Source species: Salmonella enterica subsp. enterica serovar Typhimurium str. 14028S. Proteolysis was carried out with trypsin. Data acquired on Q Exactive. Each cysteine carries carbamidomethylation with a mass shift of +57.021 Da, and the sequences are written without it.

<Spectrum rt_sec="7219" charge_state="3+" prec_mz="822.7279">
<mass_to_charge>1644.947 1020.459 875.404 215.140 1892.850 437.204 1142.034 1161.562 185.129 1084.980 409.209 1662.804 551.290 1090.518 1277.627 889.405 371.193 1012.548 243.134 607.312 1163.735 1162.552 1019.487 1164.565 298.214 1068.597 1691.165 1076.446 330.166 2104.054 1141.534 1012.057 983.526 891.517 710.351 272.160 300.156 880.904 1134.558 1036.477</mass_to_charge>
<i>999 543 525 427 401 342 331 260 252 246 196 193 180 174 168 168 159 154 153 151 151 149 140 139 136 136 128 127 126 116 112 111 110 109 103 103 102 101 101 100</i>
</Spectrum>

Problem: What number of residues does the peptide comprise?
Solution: 21 residues long.

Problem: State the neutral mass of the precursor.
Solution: By the relation M = (m/z − 1.00728) × 3, M is 2465.162 Da.

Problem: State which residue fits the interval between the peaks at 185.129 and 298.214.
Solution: The gap is 113.085, which matches leucine or isoleucine (L/I), residue mass 113.084.

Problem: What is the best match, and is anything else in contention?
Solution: ALLEFDDQDAALQNDIREMMK
How sure: confident

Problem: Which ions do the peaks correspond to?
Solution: {"1020.459": "y17(2+)", "1892.850": "y16", "185.129": "b2", "1084.980": "y18(2+)", "1662.804": "y14", "1277.627": "y10", "889.405": "y15(2+)", "371.193": "int DAAL", "1164.565": "y9", "298.214": "b3", "1141.534": "y19(2+)", "710.351": "y12(2+)", "880.904": "y15-NH3(2+)", "1036.477": "y8"}

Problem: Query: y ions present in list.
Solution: y8, y9, y10, y12, y14, y15, y16, y17, y18 and y19.